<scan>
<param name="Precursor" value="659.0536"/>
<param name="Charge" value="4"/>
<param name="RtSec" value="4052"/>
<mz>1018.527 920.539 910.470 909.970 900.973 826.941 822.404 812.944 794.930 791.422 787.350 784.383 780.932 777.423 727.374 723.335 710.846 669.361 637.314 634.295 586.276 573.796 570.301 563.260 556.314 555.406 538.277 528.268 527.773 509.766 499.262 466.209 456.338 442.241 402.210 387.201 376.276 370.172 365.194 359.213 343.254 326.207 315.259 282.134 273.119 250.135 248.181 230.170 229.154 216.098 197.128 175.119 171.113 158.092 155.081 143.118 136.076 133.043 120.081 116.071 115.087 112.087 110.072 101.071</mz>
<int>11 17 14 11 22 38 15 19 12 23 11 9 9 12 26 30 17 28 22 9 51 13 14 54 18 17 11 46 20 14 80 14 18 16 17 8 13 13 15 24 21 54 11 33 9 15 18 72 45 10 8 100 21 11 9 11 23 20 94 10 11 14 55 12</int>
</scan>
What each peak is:
175.119 y1
466.209 y4
563.260 y5
282.134 y5^2+
634.295 y6
365.194 b3
637.314 b8^2+
710.846 b9^2+
784.383 b10^2+
723.335 b16^3+
158.092 y1-NH3
402.210 y4-CH4SO
499.262 y5-CH4SO
250.135 y5-CH4SO^2+
570.301 y6-CH4SO
787.350 y8-CH4SO
273.119 int. SQG
101.071 imm. Q
110.072 imm. H
112.087 imm. R-NH3
120.081 imm. F
133.043 imm. C(cam)
230.170 whole tag
Likeliest peptide: INHC(+57.02)EFDK(+229.16)FFSQGC(+57.02)APGSM(+15.99)R [70%]; INHC(+57.02)EFDK(+229.16)FFSQGC(+57.02)AP(+15.99)GSMR [15%]
These differ only in where the modification sits.
Precursor neutral mass: 2632.185 Da

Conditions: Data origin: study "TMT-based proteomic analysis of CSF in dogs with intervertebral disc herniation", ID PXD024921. This one is from Canis lupus familiaris. The sample: material: cerebrospinal fluid; multiplexed groups: intervertebral disc herniation and healthy control, with pooled internal standard. The digestion used trypsin. MS used: Q Exactive Plus.